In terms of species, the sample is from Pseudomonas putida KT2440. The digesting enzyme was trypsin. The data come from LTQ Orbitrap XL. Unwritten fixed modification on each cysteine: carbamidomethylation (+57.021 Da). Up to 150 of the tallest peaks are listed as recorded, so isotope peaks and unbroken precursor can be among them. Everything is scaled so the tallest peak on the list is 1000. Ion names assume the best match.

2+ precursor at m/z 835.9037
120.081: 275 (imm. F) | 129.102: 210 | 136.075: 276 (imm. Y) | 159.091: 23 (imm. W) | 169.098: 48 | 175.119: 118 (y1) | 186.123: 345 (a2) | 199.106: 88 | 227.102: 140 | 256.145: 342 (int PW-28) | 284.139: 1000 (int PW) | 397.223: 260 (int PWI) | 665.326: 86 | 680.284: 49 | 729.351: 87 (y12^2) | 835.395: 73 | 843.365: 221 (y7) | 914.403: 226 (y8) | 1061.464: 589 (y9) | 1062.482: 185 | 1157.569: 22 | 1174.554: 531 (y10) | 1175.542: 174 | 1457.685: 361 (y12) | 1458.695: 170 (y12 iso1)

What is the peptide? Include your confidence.
NVPWIFAYMSDATR
Confidence in the match: good

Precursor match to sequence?
Against the calculated m/z of 835.9034, the error is +0.3 ppm.

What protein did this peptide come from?
Uncharacterized protein (PP_0021, Q88RV8), residues 165 to 178.

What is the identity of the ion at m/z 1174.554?
For m/z 1174.554, the assignment is y10: the last 10 residues (IFAYMSDATR), charge 1+.